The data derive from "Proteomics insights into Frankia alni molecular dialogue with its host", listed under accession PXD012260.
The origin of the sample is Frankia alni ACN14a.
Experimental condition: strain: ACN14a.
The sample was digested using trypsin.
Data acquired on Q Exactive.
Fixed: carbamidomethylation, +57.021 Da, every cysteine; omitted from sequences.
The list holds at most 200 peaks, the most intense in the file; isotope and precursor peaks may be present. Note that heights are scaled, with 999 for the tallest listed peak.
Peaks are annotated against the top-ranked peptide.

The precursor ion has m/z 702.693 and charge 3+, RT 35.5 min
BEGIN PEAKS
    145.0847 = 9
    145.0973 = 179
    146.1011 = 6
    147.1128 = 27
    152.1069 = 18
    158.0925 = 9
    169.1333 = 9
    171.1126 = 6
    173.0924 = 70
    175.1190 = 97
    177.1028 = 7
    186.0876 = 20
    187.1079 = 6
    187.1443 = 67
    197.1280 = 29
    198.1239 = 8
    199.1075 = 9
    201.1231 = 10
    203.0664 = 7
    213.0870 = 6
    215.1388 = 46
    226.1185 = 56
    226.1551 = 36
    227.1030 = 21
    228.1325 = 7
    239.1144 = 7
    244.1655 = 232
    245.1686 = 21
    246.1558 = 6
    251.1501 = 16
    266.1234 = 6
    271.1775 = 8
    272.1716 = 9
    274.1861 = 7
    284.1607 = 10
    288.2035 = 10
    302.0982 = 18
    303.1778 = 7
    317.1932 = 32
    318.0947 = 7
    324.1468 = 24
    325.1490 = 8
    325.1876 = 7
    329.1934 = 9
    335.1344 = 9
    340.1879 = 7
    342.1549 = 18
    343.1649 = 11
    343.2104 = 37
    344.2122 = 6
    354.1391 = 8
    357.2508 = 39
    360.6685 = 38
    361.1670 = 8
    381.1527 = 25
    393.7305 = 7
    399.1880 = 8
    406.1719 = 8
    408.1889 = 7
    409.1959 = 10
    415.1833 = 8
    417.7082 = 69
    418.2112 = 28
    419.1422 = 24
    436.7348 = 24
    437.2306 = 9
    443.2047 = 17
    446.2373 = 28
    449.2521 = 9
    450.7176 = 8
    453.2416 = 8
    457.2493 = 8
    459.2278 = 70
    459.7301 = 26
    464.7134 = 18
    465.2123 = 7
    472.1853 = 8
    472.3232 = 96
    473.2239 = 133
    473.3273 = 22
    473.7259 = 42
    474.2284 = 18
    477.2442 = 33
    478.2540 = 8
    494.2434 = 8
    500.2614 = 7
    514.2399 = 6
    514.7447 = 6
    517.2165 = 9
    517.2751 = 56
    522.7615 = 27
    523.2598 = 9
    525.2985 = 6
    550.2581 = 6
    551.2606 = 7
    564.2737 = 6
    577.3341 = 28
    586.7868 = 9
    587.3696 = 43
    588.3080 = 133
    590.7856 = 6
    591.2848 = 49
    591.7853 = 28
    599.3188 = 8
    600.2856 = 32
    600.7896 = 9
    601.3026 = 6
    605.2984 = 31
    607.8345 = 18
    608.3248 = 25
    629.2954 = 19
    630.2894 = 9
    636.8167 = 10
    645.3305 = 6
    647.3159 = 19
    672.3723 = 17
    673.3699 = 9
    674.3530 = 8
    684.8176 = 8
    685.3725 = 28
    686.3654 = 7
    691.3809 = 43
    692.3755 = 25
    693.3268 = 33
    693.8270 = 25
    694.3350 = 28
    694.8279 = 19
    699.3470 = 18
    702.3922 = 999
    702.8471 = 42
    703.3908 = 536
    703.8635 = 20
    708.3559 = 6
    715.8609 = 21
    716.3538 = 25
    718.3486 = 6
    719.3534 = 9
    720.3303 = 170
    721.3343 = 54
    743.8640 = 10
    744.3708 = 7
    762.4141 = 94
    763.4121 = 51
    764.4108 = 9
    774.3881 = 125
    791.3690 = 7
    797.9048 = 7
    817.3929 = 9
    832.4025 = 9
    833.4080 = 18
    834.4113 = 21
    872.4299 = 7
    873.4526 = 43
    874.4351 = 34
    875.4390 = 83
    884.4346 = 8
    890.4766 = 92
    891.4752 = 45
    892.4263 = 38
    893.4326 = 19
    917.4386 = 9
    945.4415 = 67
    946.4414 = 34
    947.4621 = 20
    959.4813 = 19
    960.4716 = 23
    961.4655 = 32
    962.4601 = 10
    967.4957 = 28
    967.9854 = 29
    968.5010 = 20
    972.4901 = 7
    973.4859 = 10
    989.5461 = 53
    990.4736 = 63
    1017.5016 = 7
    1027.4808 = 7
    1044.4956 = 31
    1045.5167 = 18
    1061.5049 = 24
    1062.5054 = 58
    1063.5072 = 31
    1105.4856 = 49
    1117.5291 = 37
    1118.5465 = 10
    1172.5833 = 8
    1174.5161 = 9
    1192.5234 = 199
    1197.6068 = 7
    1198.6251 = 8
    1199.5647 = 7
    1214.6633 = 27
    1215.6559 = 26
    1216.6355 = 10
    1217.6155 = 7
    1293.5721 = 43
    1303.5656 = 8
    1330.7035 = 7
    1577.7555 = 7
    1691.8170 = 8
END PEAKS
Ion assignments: 145.0973 [a2]; 146.1011 [a2 M+1]; 147.1128 [y1]; 173.0924 [b2]; 226.1551 [y2-H2O]; 244.1655 [y2]; 245.1686 [y2 M+1]; 325.1876 [int. PQV]; 335.1344 [int. NGY]; 340.1879 [int. PEL]; 357.2508 [y3]; 381.1527 [int. HQD]; 399.1880 [b4]; 406.1719 [int. ANGY]; 437.2306 [y8-NH3^2]; 477.2442 [int. PELH]; 550.2581 [b10-H2O^2]; 577.3341 [y5]; 599.3188 [y11-NH3^2]; 600.2856 [b11-NH3^2]; 600.7896 [b11-NH3^2 M+1]; 607.8345 [y11^2]; 645.3305 [y17^3]; 674.3530 [y6-NH3]; 691.3809 [y6]; 699.3470 [b13-H2O^2]; 708.3559 [b13^2]; 720.3303 [int. PELHQD]; 721.3343 [int. PELHQD M+1]; 762.4141 [y7]; 763.4121 [y7 M+1]; 764.4108 [y7 M+2]; 797.9048 [y14^2]; 873.4526 [y8-NH3]; 890.4766 [y8]; 891.4752 [y8 M+1]; 892.4263 [b8]; 893.4326 [b8 M+1]; 967.4957 [y17^2]; 989.5461 [y9]; 1117.5291 [b10]; 1199.5647 [b11-NH3]; 1214.6633 [y11]; 1577.7555 [y14-NH3]
Rank 1: TAPELHQDPQVQANGYLPK
Est. probability: 99%
Alternatives: none in contention
PTMs: none
Chemical formula: C93H144N26O30
Theoretical neutral mass: 2105.0542 Da
Matched intensity: 25%
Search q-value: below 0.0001
From protein: Fatty acid-CoA racemase (FRAAL3537, Q0RJY0)
Location: 340-358
Taxon: Frankia alni
Observed mass: 2105.057 Da
Order not fixed by the main ion series: T1-A2, P3-E4, H6-D8, P9-Q10, G15-Y16